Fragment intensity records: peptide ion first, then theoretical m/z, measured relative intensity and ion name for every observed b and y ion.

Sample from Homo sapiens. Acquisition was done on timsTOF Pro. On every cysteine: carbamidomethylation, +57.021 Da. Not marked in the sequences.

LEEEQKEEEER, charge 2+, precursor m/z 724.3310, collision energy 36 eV
372.18  85 b3,
501.22  73 b4,
562.25  92 y4,
691.29  77 y5,
757.37  83 b6,
819.38  69 y6,
947.44  65 y7,
1015.46  70 b8,
1076.49  100 y8,
1205.53  28 y9,
1273.54  57 b10

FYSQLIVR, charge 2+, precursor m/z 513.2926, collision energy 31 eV
500.36  100 y4,
628.41  18 y5,
639.31  69 b5,
715.45  85 y6,
878.51  69 y7

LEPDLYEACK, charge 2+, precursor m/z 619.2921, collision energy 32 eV
307.14  81 y2,
670.29  100 y5,
783.37  72 y6,
898.40  41 y7,
995.45  62 y8

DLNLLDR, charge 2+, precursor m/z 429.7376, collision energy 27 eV
229.12  17 b2,
290.15  36 y2,
343.16  26 b3,
403.23  44 y3,
516.31  35 y4,
630.36  100 y5,
743.44  20 y6

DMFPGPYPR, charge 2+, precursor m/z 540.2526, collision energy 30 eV
247.07  16 b2,
272.17  12 y2,
394.14  14 b3,
532.29  12 y4,
589.31  29 y5,
686.36  100 y6,
833.43  18 y7

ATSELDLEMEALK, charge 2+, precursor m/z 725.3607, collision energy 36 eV
502.25  61 b5,
591.32  62 y5,
720.36  84 y6,
833.44  47 y7,
948.47  100 y8,
1061.55  43 y9